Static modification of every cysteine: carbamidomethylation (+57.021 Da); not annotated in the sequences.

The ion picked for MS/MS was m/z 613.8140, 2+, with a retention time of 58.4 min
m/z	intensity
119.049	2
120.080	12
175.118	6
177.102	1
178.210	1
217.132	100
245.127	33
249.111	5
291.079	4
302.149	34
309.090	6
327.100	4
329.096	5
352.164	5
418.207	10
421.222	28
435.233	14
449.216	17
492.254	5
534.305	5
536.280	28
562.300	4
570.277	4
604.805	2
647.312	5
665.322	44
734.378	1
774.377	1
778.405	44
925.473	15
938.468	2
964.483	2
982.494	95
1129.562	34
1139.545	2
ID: PFGFIETPYR (prob. 0.99)
PTMs: none
Theoretical neutral mass: 1225.6132 Da
Mass error: +0.2 ppm
Intensity explained: 93%
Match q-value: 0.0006
Protein match: DNA-directed RNA polymerase subunit beta (rpoB, P60281)
Residues: 499-508
Protein's organism: Mycolicibacterium smegmatis
Termini: one end was not made by the enzyme
Residues the ladder does not order: P8-Y9
Annotation: 175.118 -> y1, 435.233 -> y3, 536.280 -> y4, 665.322 -> y5, 778.405 -> y6, 925.473 -> y7, 982.494 -> y8, 1129.562 -> y9, 245.127 -> b2, 302.149 -> b3, 449.216 -> b4, 562.300 -> b5, 418.207 -> y3-NH3, 647.312 -> y5-H2O, 964.483 -> y8-H2O, 774.377 -> b7-H2O, 217.132 -> a2, 421.222 -> a4, 534.305 -> a5, 604.805 -> precursor-H2O 2+, 352.164 -> int FGF, 120.080 -> imm F

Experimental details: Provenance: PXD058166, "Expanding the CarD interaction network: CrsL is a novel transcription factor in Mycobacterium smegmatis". The origin of the sample is Mycolicibacterium smegmatis. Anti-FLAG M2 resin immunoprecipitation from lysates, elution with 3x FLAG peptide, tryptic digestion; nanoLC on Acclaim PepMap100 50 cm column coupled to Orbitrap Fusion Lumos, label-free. Conditions of this sample: material: cells; genotype: CarD-FLAG; treatment: anhydrotetracycline induction; dose: 1 ng/mL anhydrotetracycline; time: stationary phase (24 h); medium: Middlebrook 7H9 with 0.2% glycerol and 0.05% Tween 80; extract: anti-FLAG immunoprecipitation eluate. The digest was prepared with trypsin. Mass spectrometer Orbitrap Fusion Lumos, fragmentation HCD.